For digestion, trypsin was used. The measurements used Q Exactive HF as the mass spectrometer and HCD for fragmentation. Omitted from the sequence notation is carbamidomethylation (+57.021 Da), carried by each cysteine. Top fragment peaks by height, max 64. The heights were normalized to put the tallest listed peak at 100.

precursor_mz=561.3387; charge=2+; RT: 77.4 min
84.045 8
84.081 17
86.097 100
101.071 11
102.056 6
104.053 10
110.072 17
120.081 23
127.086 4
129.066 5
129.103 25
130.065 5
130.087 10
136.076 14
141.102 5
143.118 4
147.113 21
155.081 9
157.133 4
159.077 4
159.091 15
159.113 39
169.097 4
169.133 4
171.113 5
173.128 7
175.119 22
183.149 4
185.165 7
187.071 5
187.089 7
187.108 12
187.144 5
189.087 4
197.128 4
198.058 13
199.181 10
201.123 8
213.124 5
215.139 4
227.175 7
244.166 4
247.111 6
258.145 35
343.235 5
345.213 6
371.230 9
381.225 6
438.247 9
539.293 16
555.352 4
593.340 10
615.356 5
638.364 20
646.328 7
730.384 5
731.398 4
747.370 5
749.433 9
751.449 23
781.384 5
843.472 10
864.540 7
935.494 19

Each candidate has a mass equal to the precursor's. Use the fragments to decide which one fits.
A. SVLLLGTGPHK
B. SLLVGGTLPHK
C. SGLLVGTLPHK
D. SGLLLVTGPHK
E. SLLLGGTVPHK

It's D: SGLLLVTGPHK. Counting the matched b and y ions gives 5 for A, 3 for B, 6 for C, 9 for D and 4 for E.

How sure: near certain
Peak identities: 147.113 = y1, 381.225 = y3, 438.247 = y4, 539.293 = y5, 638.364 = y6, 751.449 = y7, 864.540 = y8, 258.145 = b3, 371.230 = b4, 129.103 = y1-H2O, 130.087 = y1-NH3, 343.235 = a4, 84.081 = immonium K-NH3, 86.097 = immonium L/I, 110.072 = immonium H